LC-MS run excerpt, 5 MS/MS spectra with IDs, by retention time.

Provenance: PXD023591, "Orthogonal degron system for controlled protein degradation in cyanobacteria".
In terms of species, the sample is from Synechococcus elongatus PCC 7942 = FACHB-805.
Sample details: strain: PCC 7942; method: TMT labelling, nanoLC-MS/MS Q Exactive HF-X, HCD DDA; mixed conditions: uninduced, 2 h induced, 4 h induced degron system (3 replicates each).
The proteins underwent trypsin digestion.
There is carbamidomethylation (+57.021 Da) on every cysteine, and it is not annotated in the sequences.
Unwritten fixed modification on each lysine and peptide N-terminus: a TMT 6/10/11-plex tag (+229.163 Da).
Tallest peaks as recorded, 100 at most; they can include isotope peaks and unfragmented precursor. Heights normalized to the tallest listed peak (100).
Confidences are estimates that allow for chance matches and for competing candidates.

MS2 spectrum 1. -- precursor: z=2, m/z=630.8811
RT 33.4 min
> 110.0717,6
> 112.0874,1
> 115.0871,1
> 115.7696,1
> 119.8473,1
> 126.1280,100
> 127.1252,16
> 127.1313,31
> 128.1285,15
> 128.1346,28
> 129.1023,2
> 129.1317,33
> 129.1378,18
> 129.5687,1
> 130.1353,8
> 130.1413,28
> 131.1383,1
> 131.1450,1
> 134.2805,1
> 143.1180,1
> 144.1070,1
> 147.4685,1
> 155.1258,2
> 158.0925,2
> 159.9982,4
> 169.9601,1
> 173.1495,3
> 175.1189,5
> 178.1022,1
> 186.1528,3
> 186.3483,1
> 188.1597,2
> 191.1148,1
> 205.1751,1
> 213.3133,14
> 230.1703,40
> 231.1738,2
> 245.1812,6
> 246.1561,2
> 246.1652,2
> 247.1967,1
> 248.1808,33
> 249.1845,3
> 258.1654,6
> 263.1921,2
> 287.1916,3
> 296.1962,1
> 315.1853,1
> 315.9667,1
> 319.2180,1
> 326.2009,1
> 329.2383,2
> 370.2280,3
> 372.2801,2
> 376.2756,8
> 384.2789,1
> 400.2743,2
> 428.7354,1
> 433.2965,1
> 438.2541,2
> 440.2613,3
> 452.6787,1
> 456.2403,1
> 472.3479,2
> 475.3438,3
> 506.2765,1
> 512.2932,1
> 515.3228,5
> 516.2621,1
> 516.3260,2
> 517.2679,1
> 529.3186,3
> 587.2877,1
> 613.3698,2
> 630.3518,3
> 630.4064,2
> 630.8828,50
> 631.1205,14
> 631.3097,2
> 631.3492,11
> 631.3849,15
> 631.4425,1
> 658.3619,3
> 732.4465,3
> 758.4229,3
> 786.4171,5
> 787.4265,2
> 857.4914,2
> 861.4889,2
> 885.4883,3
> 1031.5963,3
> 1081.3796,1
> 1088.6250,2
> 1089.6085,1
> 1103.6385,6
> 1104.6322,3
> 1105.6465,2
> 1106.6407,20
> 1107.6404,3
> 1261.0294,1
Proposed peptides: {"GLEEQVK": "90%"}
Assigned peaks:
126.1280  reporter
127.1252  reporter
127.1313  reporter
128.1285  reporter
128.1346  reporter
129.1317  reporter
129.1378  reporter
130.1353  reporter
130.1413  reporter
131.1383  reporter
131.1450  reporter
230.1703  cleaved tag
231.1738  cleaved tag iso1
287.1916  b1
372.2801  a2
376.2756  y1
400.2743  b2
475.3438  y2
529.3186  b3
630.8828  prec 2+
658.3619  b4
732.4465  y4
758.4229  a5
786.4171  b5
787.4265  b5 iso1
857.4914  a6
861.4889  y5
885.4883  b6

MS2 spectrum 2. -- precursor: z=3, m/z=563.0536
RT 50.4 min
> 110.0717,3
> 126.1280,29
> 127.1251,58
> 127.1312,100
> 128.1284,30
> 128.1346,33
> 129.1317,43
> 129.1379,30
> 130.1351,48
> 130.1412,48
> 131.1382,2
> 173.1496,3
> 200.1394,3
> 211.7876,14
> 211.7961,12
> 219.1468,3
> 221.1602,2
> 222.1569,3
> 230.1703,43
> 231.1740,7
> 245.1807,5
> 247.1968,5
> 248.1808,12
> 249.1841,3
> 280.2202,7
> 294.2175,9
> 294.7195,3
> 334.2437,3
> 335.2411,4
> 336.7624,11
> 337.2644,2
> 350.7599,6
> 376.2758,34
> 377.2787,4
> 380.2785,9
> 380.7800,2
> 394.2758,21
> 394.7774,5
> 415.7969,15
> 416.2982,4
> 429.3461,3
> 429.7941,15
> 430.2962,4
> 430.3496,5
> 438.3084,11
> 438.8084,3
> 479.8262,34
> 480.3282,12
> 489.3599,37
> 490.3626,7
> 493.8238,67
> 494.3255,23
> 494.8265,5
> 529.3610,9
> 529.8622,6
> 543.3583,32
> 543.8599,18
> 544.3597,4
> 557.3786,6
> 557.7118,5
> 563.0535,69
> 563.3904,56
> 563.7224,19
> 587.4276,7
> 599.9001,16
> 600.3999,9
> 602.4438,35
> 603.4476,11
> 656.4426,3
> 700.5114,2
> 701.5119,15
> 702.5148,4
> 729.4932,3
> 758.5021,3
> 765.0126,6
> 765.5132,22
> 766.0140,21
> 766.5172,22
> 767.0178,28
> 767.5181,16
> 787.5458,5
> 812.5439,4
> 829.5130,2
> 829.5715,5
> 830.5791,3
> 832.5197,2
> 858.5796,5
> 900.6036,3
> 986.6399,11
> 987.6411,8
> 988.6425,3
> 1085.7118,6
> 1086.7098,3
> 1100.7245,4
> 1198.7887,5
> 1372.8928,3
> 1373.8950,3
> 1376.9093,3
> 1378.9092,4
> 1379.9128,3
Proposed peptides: {"KLSAQVLLK": "99%"}
Assigned peaks:
126.1280  reporter
127.1251  reporter
127.1312  reporter
128.1284  reporter
128.1346  reporter
129.1317  reporter
129.1379  reporter
130.1351  reporter
130.1412  reporter
131.1382  reporter
230.1703  cleaved tag
231.1740  cleaved tag iso1
245.1807  y2 2+
294.2175  b1 2+
294.7195  b1 2+ iso1
350.7599  b2 2+
376.2758  y1
377.2787  y1 iso1
394.2758  b3 2+
394.7774  b3 2+ iso1
429.7941  b4 2+
430.2962  b4 2+ iso1
489.3599  y2
490.3626  y2 iso1
493.8238  b5 2+
494.3255  b5 2+ iso1
494.8265  b5 2+ iso2
543.3583  b6 2+
543.8599  b6 2+ iso1
544.3597  b6 2+ iso2
557.3786  prec-NH3 3+
557.7118  prec-NH3 3+ iso1
563.0535  prec 3+
563.3904  prec 3+ iso1
563.7224  prec 3+ iso2
587.4276  b1
599.9001  b7 2+
600.3999  b7 2+ iso1
602.4438  y3
603.4476  y3 iso1
656.4426  b8 2+
700.5114  b2
701.5119  y4
702.5148  y4 iso1
787.5458  b3
812.5439  y5-NH3
829.5715  y5
830.5791  y5 iso1
858.5796  b4
900.6036  y6
986.6399  b5
987.6411  b5 iso1
988.6425  b5 iso2
1085.7118  b6
1086.7098  b6 iso1
1100.7245  y8
1198.7887  b7

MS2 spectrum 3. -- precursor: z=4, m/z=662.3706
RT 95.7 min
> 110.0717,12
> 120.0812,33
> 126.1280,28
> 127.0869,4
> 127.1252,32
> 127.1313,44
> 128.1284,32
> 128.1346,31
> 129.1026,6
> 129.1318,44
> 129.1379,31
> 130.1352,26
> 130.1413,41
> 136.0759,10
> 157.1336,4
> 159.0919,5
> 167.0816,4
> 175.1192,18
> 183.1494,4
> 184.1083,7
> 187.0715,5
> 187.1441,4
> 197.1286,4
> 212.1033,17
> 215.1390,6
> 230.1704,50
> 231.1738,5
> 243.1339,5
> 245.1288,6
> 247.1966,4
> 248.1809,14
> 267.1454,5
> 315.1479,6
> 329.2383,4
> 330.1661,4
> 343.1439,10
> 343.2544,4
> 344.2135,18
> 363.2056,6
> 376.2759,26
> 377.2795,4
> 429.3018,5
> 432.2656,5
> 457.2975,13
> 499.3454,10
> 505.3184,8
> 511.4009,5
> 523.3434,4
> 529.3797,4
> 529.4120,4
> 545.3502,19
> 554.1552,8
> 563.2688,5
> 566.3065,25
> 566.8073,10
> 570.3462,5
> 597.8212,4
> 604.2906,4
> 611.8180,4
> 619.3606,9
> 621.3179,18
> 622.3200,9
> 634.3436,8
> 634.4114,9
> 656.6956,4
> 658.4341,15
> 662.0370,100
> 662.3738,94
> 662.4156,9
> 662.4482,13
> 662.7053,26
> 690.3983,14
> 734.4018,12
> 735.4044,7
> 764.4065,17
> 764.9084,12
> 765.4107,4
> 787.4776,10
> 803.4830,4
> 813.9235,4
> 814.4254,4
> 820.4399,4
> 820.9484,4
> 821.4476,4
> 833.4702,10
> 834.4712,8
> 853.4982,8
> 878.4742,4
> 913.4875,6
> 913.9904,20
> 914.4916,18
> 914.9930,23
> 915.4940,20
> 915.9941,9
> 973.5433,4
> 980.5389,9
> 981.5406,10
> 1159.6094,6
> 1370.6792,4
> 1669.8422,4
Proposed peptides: {"TTLLEADGELETIDLIANEK": "99%"}
Assigned peaks:
126.1280  reporter
127.1252  reporter
127.1313  reporter
128.1284  reporter
128.1346  reporter
129.1318  reporter
129.1379  reporter
130.1352  reporter
130.1413  reporter
230.1704  cleaved tag
231.1738  cleaved tag iso1
376.2759  y1
377.2795  y1 iso1
432.2656  b2
505.3184  y2
545.3502  b3
619.3606  y3
658.4341  b4
690.3983  y4
787.4776  b5
803.4830  y5
973.5433  b7
1159.6094  b9

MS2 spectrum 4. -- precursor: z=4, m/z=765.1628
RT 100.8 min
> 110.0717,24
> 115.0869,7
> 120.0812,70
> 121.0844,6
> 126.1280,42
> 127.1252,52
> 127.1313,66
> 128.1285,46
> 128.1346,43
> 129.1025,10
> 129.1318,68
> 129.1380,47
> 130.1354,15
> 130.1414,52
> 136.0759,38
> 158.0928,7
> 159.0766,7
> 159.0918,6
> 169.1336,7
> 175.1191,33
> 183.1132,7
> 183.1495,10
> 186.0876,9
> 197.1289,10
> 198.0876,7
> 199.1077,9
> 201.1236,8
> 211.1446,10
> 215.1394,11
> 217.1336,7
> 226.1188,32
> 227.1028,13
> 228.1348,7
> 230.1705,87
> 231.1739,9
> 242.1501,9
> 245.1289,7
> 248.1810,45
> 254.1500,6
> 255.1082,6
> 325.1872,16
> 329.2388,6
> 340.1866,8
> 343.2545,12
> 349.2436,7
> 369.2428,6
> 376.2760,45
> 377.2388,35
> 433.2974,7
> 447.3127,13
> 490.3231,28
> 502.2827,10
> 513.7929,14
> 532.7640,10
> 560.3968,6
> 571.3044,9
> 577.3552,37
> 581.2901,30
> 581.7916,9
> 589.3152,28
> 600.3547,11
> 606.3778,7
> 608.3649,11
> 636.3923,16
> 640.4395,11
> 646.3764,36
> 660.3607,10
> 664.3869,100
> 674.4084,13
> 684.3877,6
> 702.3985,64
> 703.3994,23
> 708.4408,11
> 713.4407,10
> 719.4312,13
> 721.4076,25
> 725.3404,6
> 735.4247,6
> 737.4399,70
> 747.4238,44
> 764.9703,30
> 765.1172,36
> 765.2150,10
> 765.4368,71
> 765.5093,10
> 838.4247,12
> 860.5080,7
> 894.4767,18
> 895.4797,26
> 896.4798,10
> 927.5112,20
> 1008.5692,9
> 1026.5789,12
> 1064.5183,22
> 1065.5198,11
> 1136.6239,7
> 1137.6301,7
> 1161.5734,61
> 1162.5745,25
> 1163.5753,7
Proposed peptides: {"SGQSLPQVISALTGQSLPPELMQQYR": "90%"}
Assigned peaks:
126.1280  reporter
127.1252  reporter
127.1313  reporter
128.1285  reporter
128.1346  reporter
129.1318  reporter
129.1380  reporter
130.1354  reporter
130.1414  reporter
136.0759  imm. Y
158.0928  y1-NH3
175.1191  y1
230.1705  cleaved tag
231.1739  cleaved tag iso1
325.1872  int(PQV)
340.1866  int(PEL)
502.2827  b3
532.7640  y8 2+
571.3044  b4-H2O
581.2901  y9 2+
581.7916  y9 2+ iso1
589.3152  b4
674.4084  a5
684.3877  b5-H2O
702.3985  b5
703.3994  b5 iso1
725.3404  y5
838.4247  y6
927.5112  b7
1008.5692  b8-H2O
1026.5789  b8
1064.5183  y8
1065.5198  y8 iso1
1161.5734  y9
1162.5745  y9 iso1
1163.5753  y9 iso2

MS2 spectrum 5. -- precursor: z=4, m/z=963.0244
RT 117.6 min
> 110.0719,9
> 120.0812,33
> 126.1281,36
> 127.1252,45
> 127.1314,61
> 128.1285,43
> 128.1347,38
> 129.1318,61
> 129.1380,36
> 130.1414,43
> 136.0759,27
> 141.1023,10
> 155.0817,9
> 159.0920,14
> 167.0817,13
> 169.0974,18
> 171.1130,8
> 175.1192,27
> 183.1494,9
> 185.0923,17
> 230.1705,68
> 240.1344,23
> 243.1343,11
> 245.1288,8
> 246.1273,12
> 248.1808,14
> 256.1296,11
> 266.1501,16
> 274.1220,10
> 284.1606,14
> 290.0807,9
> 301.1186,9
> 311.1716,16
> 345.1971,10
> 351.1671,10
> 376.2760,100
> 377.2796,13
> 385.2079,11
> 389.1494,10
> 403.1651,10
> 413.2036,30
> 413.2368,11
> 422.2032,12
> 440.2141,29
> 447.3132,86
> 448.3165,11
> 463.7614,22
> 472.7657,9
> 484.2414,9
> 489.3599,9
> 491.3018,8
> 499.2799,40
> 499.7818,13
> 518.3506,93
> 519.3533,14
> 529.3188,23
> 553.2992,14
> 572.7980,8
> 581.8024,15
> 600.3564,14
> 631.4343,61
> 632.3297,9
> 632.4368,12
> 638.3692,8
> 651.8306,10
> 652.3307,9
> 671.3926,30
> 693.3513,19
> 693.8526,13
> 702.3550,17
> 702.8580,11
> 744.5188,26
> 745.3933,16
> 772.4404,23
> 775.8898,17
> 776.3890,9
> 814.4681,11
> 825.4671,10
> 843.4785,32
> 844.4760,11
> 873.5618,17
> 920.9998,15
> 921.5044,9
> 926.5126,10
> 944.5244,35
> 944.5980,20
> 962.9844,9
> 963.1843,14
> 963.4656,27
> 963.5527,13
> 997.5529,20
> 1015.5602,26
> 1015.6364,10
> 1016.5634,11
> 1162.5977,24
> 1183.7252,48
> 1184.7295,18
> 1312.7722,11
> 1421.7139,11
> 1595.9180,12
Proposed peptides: {"AIDAATATAM[Oxidation]TGTFLECIVAPSVEPAAAEILAAK": "90%"}
Assigned peaks:
120.0812  imm. F
126.1281  reporter
127.1252  reporter
127.1314  reporter
128.1285  reporter
128.1347  reporter
129.1318  reporter
129.1380  reporter
130.1414  reporter
141.1023  int(AP-CO)
167.0817  int(PS-H2O)
169.0974  int(AP)
171.1130  int(VA)
185.0923  int(PS)
230.1705  cleaved tag
240.1344  int(PAA)
243.1343  int(LE)
246.1273  int(CI-CO)
256.1296  int(APS)
266.1501  int(PSV-H2O)
274.1220  int(CI)
284.1606  int(PSV)
290.0807  int(EC)
311.1716  int(PAAA)
376.2760  y1
377.2796  y1 iso1
385.2079  int(AAEI)
403.1651  int(LEC)
413.2036  int(PSVE)
440.2141  int(PAAAE)
447.3132  y2
448.3165  y2 iso1
518.3506  y3
519.3533  y3 iso1
529.3188  b3
553.2992  int(PAAAEI)
600.3564  b4
631.4343  y4
632.4368  y4 iso1
671.3926  b5
744.5188  y5
772.4404  b6
825.4671  b7-H2O
843.4785  b7
844.4760  b7 iso1
873.5618  y6
926.5126  b8-H2O
944.5244  b8
944.5980  y7
997.5529  b9-H2O
1015.5602  b9
1015.6364  y8
1016.5634  b9 iso1
1162.5977  b10
1183.7252  y10
1184.7295  y10 iso1
1312.7722  y11
1421.7139  b13
1595.9180  y14